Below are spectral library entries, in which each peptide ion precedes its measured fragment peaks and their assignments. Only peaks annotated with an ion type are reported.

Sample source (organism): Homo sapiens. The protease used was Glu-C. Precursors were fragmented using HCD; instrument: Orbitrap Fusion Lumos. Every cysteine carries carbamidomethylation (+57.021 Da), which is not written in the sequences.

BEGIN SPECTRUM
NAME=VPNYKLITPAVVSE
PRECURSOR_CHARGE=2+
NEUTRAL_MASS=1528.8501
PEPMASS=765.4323
# Mass;I(rel);ion
130.050;0.113;y1-H2O
136.076;0.187;imm(Y)
148.061;0.590;y1
169.134;0.115;a2
197.129;0.145;b2
217.082;0.169;y2-H2O
235.093;1.000;y2
268.166;0.316;internal PAV
334.162;0.253;y3
367.235;0.158;internal PAVV
369.214;0.122;internal TPAV
549.325;0.179;b10 2+
602.328;0.154;b5
715.418;0.142;b6
797.447;0.145;y8-H2O
828.501;0.142;b7
929.550;0.198;b8
1097.637;0.160;b10
1196.709;0.161;b11
END SPECTRUM
Probability: 0.99